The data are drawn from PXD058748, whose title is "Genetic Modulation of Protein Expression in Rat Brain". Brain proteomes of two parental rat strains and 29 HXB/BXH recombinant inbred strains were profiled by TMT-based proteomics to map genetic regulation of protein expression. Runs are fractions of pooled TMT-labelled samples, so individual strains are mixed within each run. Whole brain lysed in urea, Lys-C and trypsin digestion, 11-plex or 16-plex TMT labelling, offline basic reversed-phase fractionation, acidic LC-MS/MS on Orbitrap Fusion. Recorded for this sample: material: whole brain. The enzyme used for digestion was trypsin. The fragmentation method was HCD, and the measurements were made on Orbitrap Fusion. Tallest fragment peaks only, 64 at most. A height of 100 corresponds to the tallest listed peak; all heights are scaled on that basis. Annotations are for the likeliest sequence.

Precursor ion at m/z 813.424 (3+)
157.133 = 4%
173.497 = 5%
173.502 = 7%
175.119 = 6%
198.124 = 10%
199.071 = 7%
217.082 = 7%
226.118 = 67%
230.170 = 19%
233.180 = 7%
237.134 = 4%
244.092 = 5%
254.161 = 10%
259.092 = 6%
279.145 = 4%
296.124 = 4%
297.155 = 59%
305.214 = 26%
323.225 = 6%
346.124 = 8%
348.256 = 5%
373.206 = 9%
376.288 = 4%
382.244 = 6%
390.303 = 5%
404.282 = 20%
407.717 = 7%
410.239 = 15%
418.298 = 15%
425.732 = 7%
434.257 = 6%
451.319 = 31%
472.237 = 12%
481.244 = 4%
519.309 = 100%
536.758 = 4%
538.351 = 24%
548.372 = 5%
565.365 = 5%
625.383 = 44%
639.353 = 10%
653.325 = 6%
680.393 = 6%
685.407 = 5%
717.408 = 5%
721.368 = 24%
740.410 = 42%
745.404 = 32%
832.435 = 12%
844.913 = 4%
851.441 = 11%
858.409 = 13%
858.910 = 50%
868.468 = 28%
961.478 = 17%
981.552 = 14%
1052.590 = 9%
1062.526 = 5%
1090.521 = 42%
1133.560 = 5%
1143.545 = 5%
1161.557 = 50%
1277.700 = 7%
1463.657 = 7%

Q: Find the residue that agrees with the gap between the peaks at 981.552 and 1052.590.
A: With a residue mass of 71.037, alanine (A) matches the gap of 71.038.

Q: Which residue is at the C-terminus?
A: Lysine, i.e. K.

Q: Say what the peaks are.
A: y1 +K(tmtpro) 451.319, y2 +S 538.351, y3 +S 625.383, y4 +D 740.410, y5 +Q 868.468, y6 +L 981.552, y7 +A 1052.590, y9 +PQ 1277.700, y9^2+ 639.353, b1 +(tmtpro)-V 404.282, b2 +D 519.309, b4 +PE 745.404, b5 +S 832.435, b6 +E 961.478, b7 +E 1090.521, b8 +A 1161.557, y5-NH3 851.441, y5-H2O^2+ 425.732, b8-H2O 1143.545, a1 376.288, a4 717.408, a7 1062.526, a8 1133.560, internal-PQ-CO 198.124, internal-ES-H2O 199.071, internal-ES 217.082, internal-PQ 226.118, internal-QD 244.092, internal-EE 259.092, internal-APQ 297.155, internal-ESE 346.124, internal-PQAL 410.239, internal-PQALQD 653.325, intact tag 305.214

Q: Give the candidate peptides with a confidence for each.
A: (tmtpro)-VDPESEEAPQALQDSSK(tmtpro) [near certain]

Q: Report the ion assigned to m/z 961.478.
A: m/z 961.478 corresponds to b6, i.e. the first 6 residues (VDPESE), charge 1+.